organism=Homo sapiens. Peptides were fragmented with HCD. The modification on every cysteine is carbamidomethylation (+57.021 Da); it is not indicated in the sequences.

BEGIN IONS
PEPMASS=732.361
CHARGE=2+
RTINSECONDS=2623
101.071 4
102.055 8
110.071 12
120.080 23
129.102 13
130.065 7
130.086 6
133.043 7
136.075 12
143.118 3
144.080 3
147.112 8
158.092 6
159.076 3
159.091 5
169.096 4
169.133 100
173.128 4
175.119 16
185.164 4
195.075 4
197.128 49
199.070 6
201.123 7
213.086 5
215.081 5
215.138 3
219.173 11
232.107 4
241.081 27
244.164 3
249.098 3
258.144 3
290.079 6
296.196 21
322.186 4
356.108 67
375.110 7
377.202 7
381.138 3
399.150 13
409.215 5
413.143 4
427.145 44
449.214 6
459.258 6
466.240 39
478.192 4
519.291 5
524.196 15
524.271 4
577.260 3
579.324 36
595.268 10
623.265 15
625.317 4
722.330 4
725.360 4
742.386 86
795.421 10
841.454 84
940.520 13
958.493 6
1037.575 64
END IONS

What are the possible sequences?
(pyro)-QEDAPVVYLGSFR
Certainty: 99%

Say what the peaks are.
y1 175.119, y2 322.186, y3 409.215, y4 466.240, y5 579.324, y6 742.386, y7 841.454, y8 940.520, y9 1037.575, y9++ 519.291, b2 241.081, b3 356.108, b4 427.145, b5 524.196, b6 623.265, b7 722.330, y1-NH3 158.092, y4-NH3 449.214, y6-NH3 725.360, a2 213.086, a4 399.150, a6 595.268, internal-AP 169.096, internal-PV-CO 169.133, internal-PV 197.128, internal-LGS 258.144, internal-PVV 296.196, internal-PVVY 459.258, imm. Q 101.071, imm. E 102.055, imm. F 120.080, imm. Y 136.075